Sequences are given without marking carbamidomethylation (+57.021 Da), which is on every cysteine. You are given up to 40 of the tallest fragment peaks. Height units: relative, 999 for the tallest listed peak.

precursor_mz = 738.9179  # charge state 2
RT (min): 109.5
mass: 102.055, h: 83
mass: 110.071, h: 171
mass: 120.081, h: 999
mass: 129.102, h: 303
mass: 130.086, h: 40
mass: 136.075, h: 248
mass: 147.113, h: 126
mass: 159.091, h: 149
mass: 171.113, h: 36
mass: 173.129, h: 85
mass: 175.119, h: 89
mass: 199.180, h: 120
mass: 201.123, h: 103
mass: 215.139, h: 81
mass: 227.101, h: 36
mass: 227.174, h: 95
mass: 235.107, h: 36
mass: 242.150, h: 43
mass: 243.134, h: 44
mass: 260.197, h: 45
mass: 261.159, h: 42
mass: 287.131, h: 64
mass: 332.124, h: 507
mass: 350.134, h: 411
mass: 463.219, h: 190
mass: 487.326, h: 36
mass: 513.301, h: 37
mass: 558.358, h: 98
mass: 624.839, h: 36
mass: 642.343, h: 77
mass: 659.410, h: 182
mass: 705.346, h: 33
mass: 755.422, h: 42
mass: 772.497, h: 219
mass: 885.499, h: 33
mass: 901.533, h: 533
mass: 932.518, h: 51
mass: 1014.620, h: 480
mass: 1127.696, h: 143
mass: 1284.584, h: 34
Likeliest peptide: DSFLIEITANILK (99%)
Matched intensity: 78% | Bonds covered: 9 of 12 | Precursor neutral mass: 1475.821 Da
Annotation: 102.06: E immonium, 120.08: F immonium, 129.10: y1-H2O, 130.09: y1-NH3, 147.11: y1, 199.18: int. LI-CO, 215.14: int. IT, 227.17: int. LI, 235.11: int. SF, 243.13: int. IE, 260.20: y2, 261.16: int. FL, 332.12: b3-H2O, 350.13: b3, 463.22: b4, 487.33: y4, 558.36: y5, 659.41: y6, 705.35: b6, 772.50: y7, 901.53: y8, 1014.62: y9, 1127.70: y10

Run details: Organism of origin: Homo sapiens. Experimental condition: material: lung tissue; clinical group: lung adenocarcinoma tumor; method: nanoLC-MS/MS, Q Exactive Plus, data-dependent, label-free. These are HCD spectra.